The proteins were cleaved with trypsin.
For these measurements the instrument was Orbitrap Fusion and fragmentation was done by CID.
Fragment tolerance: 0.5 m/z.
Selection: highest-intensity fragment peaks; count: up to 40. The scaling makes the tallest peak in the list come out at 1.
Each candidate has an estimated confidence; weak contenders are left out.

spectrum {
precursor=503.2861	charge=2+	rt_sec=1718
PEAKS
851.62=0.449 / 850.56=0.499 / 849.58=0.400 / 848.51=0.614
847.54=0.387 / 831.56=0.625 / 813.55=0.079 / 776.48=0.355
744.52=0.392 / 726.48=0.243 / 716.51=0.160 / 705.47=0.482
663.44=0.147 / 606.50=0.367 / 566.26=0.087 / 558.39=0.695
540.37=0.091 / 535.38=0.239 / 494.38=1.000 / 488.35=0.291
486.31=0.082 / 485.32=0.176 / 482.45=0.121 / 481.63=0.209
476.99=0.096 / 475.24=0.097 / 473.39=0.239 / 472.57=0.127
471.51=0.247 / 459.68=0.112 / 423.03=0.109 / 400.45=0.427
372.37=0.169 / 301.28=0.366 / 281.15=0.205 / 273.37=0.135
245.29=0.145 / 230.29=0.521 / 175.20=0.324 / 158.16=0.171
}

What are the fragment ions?
158.16 is y1-NH3, 175.20 is y1, 245.29 is y2-NH3, 273.37 is a1, 301.28 is b1, 372.37 is a2, 400.45 is b2, 471.51 is b3, 494.38 is precursor-H2O++, 535.38 is y4, 540.37 is b4-H2O, 558.39 is b4, 606.50 is y5, 705.47 is y6, 716.51 is a5, 726.48 is b5-H2O, 744.52 is b5, 813.55 is b6-H2O, 831.56 is b6

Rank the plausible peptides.
* [TMT6plex]-AVASWSR - secure

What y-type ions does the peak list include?
y1, y4, y5 and y6.